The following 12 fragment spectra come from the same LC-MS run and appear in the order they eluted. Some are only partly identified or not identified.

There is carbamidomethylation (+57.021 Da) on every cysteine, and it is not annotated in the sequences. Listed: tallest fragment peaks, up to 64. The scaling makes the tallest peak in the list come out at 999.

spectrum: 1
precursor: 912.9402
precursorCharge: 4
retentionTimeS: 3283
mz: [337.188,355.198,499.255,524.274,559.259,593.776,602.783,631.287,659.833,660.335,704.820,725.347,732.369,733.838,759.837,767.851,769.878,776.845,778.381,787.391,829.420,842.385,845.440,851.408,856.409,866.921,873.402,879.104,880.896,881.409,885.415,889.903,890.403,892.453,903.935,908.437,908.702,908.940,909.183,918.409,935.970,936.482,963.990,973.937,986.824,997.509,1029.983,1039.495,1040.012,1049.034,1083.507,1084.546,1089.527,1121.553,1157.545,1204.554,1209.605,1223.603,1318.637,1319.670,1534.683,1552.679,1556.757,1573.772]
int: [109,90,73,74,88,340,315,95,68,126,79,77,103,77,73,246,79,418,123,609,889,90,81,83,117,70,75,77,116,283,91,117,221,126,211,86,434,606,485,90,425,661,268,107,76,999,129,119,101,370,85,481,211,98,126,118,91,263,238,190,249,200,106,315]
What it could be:
#1 EGPVGPHRMQN(+0.98)GFGSPEPSLPGTPHSPAPPSGGTWK: 90%
PTMs: deamidation on N11; Error: +2.8 ppm; Backbone bonds with an ion: 13 of 35
Annotation: 355.198: int SLPG; 499.255: y(10)^2; 524.274: int PEPSL; 593.776: b(11)-18^2; 602.783: b(11)^2; 631.287: b(12)^2; 659.833: y(13)^2; 704.820: b(13)^2; 732.369: y(7); 767.851: b(15)-18^2; 776.845: b(15)^2; 778.381: y(16)-18^2; 787.391: y(16)^2; 829.420: y(8); 880.896: b(17)-18^2; 889.903: b(17)^2; 890.403: b(17)^2 M+1; 908.437: precursor-18^4; 935.970: y(19)^2; 997.509: y(10); 1029.983: b(20)-17^2; 1040.012: y(21)-18^2; 1049.034: y(21)^2; 1084.546: y(11); 1089.527: b(10); 1157.545: b(23)-17^2; 1204.554: b(11); 1318.637: y(13); 1534.683: b(15)-18; 1552.679: b(15); 1556.757: y(30)^2; 1573.772: y(16)

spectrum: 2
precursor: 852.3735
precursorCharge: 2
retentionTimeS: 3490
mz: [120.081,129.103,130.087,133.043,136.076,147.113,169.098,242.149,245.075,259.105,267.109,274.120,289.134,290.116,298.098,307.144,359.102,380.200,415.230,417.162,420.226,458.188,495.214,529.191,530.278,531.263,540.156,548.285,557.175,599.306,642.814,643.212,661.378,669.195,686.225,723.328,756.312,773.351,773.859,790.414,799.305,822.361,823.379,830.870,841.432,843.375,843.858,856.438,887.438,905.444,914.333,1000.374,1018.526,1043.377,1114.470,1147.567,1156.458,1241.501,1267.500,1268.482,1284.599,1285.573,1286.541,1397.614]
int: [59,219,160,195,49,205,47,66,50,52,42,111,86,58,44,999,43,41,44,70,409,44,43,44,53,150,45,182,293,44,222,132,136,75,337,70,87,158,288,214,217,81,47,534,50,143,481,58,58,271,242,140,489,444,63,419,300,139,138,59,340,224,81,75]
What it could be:
#1 (+43.01)-DTCHELDELQLCK: 99%
PTMs: carbamylation on the N-terminus; Error: +2.0 ppm; Backbone bonds with an ion: 11 of 12
Annotation: 129.103: y(1)-18; 130.087: y(1)-17; 133.043: imm C(cam); 147.113: y(1); 242.149: int LQ; 245.075: int DE; 267.109: int HE; 289.134: y(2)-18; 290.116: y(2)-17; 298.098: int CH; 307.144: y(2); 420.226: y(3); 530.278: y(4)-18; 531.263: y(4)-17; 548.285: y(4); 557.175: b(4); 642.814: y(10)^2; 661.378: y(5); 686.225: b(5); 773.351: y(12)^2; 773.859: y(12)^2 M+1; 790.414: y(6); 799.305: b(6); 843.375: precursor-18^2; 843.858: precursor-17^2; 887.438: y(7)-18; 905.444: y(7); 914.333: b(7); 1018.526: y(8); 1043.377: b(8); 1147.567: y(9); 1156.458: b(9); 1267.500: b(10)-17; 1397.614: b(11)

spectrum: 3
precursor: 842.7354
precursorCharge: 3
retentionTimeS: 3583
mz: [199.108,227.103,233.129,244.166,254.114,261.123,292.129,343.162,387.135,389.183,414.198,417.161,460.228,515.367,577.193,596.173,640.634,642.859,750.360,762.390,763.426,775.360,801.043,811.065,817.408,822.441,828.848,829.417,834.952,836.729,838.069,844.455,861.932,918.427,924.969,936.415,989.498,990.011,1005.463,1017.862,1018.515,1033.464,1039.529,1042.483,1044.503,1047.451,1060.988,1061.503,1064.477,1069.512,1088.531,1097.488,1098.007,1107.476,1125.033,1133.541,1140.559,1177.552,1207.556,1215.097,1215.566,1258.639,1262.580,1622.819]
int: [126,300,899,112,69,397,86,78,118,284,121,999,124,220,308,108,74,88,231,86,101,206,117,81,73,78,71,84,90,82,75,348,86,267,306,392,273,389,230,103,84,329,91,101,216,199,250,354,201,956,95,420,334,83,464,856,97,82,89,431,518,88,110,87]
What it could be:
#1 PYQCEYCLQYFSRTDRVLK: 90%
PTMs: only the fixed ones; Error: +0.5 ppm; Backbone bonds with an ion: 7 of 18
Annotation: 233.129: a(2); 261.123: b(2); 389.183: b(3); 515.367: y(4); 642.859: y(10)^2; 763.426: y(12)^2; 836.729: precursor-18^3; 924.969: y(14)^2; 989.498: y(15)^2; 1060.988: y(16)-17^2; 1069.512: y(16)^2; 1125.033: y(17)-17^2; 1133.541: y(17)^2

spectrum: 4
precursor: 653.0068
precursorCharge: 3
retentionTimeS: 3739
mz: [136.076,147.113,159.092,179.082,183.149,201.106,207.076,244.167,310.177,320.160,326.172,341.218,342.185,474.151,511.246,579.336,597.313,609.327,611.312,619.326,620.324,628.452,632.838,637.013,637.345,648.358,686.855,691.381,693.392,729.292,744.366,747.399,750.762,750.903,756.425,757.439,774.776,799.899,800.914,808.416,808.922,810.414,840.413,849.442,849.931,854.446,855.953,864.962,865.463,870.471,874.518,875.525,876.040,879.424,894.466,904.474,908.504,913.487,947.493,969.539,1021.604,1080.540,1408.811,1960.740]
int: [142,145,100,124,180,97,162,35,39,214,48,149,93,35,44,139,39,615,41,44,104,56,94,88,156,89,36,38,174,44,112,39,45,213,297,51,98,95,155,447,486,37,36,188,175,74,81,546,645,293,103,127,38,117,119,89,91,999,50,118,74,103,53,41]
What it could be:
#1 MPLDDLDREDEVRLLK: 99%
PTMs: none; Error: -0.0 ppm; Backbone bonds with an ion: 8 of 15
Annotation: 147.113: y(1); 201.106: a(2); 326.172: int PLD; 342.185: b(3); 579.336: y(9)^2; 609.327: y(15)^3; 628.452: y(5); 693.392: y(11)^2; 750.903: y(12)^2; 799.899: y(13)-17^2; 808.416: y(13)^2; 808.922: y(13)^2 M+1; 840.413: b(14)-18^2; 855.953: y(14)-18^2; 864.962: y(14)^2; 865.463: y(14)^2 M+1; 904.474: y(15)-18^2; 913.487: y(15)^2

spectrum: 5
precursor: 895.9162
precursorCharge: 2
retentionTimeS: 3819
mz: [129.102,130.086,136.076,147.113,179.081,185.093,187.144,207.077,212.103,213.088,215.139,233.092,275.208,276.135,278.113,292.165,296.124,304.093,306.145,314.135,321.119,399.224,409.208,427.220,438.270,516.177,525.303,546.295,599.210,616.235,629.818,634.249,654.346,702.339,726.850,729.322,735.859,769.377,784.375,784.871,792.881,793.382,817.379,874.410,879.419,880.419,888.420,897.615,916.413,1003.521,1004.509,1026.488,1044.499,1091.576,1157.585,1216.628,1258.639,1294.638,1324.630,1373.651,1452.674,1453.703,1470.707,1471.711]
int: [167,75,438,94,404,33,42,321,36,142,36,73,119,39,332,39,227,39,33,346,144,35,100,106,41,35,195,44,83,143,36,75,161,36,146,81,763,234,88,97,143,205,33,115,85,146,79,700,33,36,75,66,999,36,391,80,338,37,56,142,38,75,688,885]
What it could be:
#1 (+43.01)-YNPDTLFQDESYKK: 99%
PTMs: carbamylation on the N-terminus; Error: +1.1 ppm; Backbone bonds with an ion: 12 of 13
Annotation: 129.102: y(1)-18; 130.086: y(1)-17; 136.076: imm Y; 147.113: y(1); 179.081: a(1); 185.093: int PD-28; 187.144: int TL-28; 207.077: b(1); 212.103: int NP; 213.088: int PD; 215.139: int TL; 275.208: y(2); 276.135: int FQ; 292.165: int YK; 296.124: int PDT-18; 304.093: b(2)-17; 314.135: int PDT; 321.119: b(2); 427.220: int PDTL; 438.270: y(3); 516.177: b(4)-17; 525.303: y(4); 616.235: b(5)-18; 629.818: y(10)^2; 634.249: b(5); 654.346: y(5); 726.850: y(12)-18^2; 729.322: b(6)-18; 735.859: y(12)^2; 769.377: y(6); 784.375: y(13)-17^2; 784.871: y(13)-17^2 M+1; 792.881: y(13)^2; 793.382: y(13)^2 M+1; 879.419: y(7)-18; 1026.488: y(8)-18; 1044.499: y(8); 1157.585: y(9); 1258.639: y(10); 1373.651: y(11); 1470.707: y(12); 1471.711: y(12) M+1

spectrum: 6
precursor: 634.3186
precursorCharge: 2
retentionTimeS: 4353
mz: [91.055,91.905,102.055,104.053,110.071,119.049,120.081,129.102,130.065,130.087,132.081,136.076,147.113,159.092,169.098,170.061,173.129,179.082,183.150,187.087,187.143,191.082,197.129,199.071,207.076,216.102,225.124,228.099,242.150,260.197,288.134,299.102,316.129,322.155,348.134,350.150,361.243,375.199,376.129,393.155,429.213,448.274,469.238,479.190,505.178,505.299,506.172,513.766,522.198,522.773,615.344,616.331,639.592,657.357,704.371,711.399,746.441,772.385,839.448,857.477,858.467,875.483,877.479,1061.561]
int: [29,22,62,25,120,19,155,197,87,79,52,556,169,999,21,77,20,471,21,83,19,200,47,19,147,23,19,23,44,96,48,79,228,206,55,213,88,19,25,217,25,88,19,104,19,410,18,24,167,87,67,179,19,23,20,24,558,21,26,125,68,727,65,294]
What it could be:
#1 (+43.01)-YWELQGSTLK: 99%
PTMs: carbamylation on the N-terminus; Error: -1.4 ppm; Backbone bonds with an ion: 8 of 9
Annotation: 102.055: imm E; 129.102: y(1)-18; 130.087: y(1)-17; 136.076: imm Y; 147.113: y(1); 159.092: imm W; 179.082: a(1); 207.076: b(1); 242.150: int LQ; 260.197: y(2); 288.134: int WE-28; 316.129: int WE; 361.243: y(3); 393.155: b(2); 429.213: int WEL; 448.274: y(4); 505.299: y(5); 522.198: b(3); 522.773: y(9)-17^2; 615.344: y(6)-18; 616.331: y(6)-17; 746.441: y(7); 857.477: y(8)-18; 875.483: y(8); 1061.561: y(9)

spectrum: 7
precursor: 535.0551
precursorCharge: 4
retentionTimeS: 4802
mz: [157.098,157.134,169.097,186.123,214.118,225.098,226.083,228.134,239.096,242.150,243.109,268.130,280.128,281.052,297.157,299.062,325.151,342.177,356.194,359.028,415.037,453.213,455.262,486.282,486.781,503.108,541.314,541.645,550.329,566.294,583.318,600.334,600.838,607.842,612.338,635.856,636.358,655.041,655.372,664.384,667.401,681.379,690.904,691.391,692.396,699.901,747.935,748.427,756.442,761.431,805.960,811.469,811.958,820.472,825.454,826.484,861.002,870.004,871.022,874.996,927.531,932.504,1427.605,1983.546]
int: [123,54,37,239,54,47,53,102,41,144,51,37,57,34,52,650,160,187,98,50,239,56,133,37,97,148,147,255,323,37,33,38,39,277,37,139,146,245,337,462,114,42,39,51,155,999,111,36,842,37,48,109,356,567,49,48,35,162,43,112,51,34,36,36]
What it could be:
#1 (+43.01)-LQNVQIALDYLRHRQVK: 99%
PTMs: carbamylation on the N-terminus; Error: -0.1 ppm; Backbone bonds with an ion: 9 of 16
Annotation: 157.098: b(1); 186.123: int NV-28; 214.118: int NV; 228.134: int VQ; 242.150: int QI; 243.109: int QN; 268.130: b(2)-17; 342.177: int QNV; 455.262: int NVQI; 550.329: y(8)^2; 607.842: y(9)^2; 655.372: y(10)-18^2; 664.384: y(10)^2; 667.401: y(5); 690.904: y(11)-18^2; 691.391: y(11)-17^2; 699.901: y(11)^2; 747.935: y(12)-17^2; 756.442: y(12)^2; 811.469: y(13)-18^2; 811.958: y(13)-17^2; 820.472: y(13)^2; 861.002: y(14)-18^2; 870.004: y(14)^2

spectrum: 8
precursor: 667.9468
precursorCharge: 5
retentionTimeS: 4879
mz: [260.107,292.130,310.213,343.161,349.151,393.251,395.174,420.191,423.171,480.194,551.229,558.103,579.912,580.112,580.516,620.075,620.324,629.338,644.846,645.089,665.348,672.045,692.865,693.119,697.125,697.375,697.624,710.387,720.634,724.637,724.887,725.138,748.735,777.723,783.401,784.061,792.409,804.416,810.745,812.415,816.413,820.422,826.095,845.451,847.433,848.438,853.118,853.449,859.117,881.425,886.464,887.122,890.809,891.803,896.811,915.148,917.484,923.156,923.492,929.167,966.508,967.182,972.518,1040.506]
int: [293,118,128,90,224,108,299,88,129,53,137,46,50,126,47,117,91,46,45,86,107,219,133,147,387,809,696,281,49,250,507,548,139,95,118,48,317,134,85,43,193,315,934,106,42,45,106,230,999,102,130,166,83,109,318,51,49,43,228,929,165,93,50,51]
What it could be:
#1 AMGYQPLVTMDDAMERTVQSFRHLRRVK: 90%
PTMs: none; Error: +3.8 ppm; Backbone bonds with an ion: 10 of 27
Annotation: 260.107: b(3); 310.213: int PLV; 349.151: int GYQ; 395.174: a(4); 423.171: b(4); 480.194: int MGYQ; 551.229: b(5); 672.045: y(16)^3; 710.387: y(17)^3; 748.735: y(18)^3; 792.409: y(19)^3; 826.095: y(20)^3; 859.117: y(21)^3; 896.811: y(22)^3; 929.167: y(23)^3

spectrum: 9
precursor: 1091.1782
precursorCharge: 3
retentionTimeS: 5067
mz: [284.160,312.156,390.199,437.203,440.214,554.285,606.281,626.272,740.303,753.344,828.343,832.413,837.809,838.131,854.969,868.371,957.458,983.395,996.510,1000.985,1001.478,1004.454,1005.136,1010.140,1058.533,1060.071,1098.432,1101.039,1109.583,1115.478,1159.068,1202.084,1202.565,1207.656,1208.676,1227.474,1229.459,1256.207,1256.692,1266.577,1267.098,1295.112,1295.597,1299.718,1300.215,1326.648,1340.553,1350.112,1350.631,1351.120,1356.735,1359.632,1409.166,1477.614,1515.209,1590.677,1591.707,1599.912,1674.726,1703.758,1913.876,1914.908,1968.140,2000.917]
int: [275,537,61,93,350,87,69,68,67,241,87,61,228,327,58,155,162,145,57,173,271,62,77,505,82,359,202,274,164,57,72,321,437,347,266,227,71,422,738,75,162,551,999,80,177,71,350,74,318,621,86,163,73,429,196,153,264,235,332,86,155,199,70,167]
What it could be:
#1 ELPDVQGESDSISPLLLHLEDDDFSENEK selected as M+1: 50%
#2 ELPDVQ(+0.98)GESDSISPLLLHLEDDDFSENEK: 35%
Annotation (first sequence): 312.156: int PDV; 390.199: y(3); 437.203: b(4)-18; 440.214: int PDVQ; 554.285: b(5); 606.281: y(5); 753.344: y(6); 868.371: y(7); 957.458: y(16)^2; 983.395: y(8); 1000.985: y(17)^2; 1001.478: y(17)^2 M+1; 1010.140: y(27)^3; 1098.432: y(9); 1101.039: y(19)^2; 1202.084: b(22)^2; 1227.474: y(10); 1266.577: y(22)^2; 1295.112: y(23)^2; 1340.553: y(11); 1350.112: y(24)-18^2; 1350.631: y(24)-17^2; 1477.614: y(12); 1590.677: y(13); 1703.758: y(14); 1913.876: y(16); 2000.917: y(17)

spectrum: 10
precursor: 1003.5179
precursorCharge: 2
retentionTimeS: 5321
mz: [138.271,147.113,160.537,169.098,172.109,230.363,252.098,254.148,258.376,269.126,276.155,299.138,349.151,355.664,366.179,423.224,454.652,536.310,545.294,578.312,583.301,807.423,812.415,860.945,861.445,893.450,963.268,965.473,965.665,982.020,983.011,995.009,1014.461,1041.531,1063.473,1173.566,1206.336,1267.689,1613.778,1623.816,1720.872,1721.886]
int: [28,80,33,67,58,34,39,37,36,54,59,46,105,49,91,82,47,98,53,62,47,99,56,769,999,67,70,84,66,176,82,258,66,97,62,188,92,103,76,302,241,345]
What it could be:
#1 (+43.01)-KNPPSGDLLNVYELFEK: 99%
PTMs: carbamylation on the N-terminus; Error: +2.8 ppm; Backbone bonds with an ion: 9 of 16
Annotation: 147.113: y(1); 172.109: b(1); 269.126: b(2)-17; 276.155: y(2); 366.179: b(3)-17; 423.224: y(3); 536.310: y(4); 812.415: y(14)^2; 860.945: y(15)^2; 861.445: y(15)^2 M+1; 995.009: precursor-17^2; 1041.531: y(8); 1267.689: y(10); 1623.816: y(14); 1720.872: y(15); 1721.886: y(15) M+1

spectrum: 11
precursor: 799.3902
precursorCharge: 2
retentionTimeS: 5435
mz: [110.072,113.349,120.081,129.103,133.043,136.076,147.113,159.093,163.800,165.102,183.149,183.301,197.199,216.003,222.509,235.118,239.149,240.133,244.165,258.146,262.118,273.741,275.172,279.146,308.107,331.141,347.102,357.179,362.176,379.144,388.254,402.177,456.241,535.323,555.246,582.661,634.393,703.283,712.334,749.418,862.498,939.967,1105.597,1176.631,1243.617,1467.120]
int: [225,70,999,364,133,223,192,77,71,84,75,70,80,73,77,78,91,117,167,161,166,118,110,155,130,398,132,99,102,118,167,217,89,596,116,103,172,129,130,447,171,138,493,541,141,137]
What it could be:
#1 (+43.01)-AFCADQLDVFLQK: 99%
PTMs: carbamylation on the N-terminus; Error: +3.3 ppm; Backbone bonds with an ion: 10 of 12
Annotation: 120.081: imm F; 129.103: y(1)-18; 133.043: imm C(cam); 147.113: y(1); 258.146: y(2)-17; 262.118: b(2); 275.172: y(2); 308.107: int FC; 347.102: int CAD; 357.179: int DQL; 379.144: int FCA; 388.254: y(3); 535.323: y(4); 634.393: y(5); 749.418: y(6); 862.498: y(7); 1105.597: y(9); 1176.631: y(10)

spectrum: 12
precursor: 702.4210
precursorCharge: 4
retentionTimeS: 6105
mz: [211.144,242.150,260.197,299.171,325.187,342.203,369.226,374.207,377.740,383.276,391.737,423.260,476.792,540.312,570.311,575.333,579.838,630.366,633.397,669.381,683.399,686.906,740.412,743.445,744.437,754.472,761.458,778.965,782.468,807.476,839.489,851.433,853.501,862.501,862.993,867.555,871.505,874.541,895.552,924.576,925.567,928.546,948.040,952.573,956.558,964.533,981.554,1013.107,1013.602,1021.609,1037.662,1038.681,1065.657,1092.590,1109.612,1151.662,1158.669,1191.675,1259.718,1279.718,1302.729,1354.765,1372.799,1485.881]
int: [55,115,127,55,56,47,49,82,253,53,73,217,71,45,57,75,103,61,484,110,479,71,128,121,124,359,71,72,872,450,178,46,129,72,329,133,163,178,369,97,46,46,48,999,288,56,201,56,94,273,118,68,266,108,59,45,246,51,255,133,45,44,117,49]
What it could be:
#1 ILRWNVLGLQGALLTHFLQPIYLK: 99%
PTMs: none; Error: +4.5 ppm; Backbone bonds with an ion: 18 of 23
Annotation: 211.144: int PI; 242.150: int LQ; 260.197: y(2); 299.171: int GLQ; 342.203: b(5)^2; 374.207: int PIY; 383.276: b(3); 391.737: b(6)^2; 423.260: y(3); 476.792: b(8)^2; 579.838: y(9)^2; 630.366: y(10)^2; 633.397: y(5); 683.399: b(5); 686.906: y(11)^2; 743.445: y(12)^2; 744.437: y(6)-17; 754.472: a(6); 761.458: y(6); 778.965: y(13)^2; 782.468: b(6); 807.476: y(14)^2; 862.501: y(15)-18^2; 862.993: y(15)-17^2; 867.555: a(7); 871.505: y(15)^2; 874.541: y(7); 895.552: b(7); 924.576: a(8); 948.040: y(17)-17^2; 952.573: b(8); 956.558: y(17)^2; 1013.107: y(18)^2; 1013.602: y(18)^2 M+1; 1021.609: y(8); 1037.662: a(9); 1065.657: b(9); 1158.669: y(9); 1259.718: y(10); 1372.799: y(11); 1485.881: y(12)

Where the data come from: Biological source: Homo sapiens. Conditions of this sample: strain: U2OS; treatment: hydroxyurea; time: 2 h; extract: His10-SUMO-2 conjugate purification (denaturing). The digest was prepared with trypsin. Precursor fragmentation: HCD.